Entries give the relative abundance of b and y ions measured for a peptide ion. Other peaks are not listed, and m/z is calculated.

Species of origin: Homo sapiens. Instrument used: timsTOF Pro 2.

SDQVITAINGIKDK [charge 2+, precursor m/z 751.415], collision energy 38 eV
331.125 [659] b(3)
390.235 [439] y(3)
430.193 [999] b(4)
503.319 [181] y(4)
543.277 [132] b(5)
560.340 [450] y(5)
644.325 [390] b(6)
674.383 [285] y(6)
787.467 [593] y(7)
858.504 [483] y(8)
959.552 [878] y(9)
999.511 [252] b(10)
1072.636 [461] y(10)
1171.704 [406] y(11)
1355.717 [346] b(13)

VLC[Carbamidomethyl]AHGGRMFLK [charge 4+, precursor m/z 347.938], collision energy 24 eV
348.168 [660] b(7)^2
376.218 [999] y(6)^2
473.258 [731] y(8)^2
508.777 [196] y(9)^2
588.792 [511] y(10)^2
645.334 [54] y(11)^2
694.407 [226] y(5)
751.428 [161] y(6)
808.450 [256] y(7)
945.509 [404] y(8)
1016.546 [65] y(9)

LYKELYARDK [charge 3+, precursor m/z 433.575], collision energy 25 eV
447.738 [595] y(7)^2
489.278 [72] y(4)
511.785 [464] y(8)^2
534.292 [560] b(4)
593.317 [999] y(9)^2
652.341 [442] y(5)
765.425 [442] y(6)
894.468 [342] y(7)
1022.563 [137] y(8)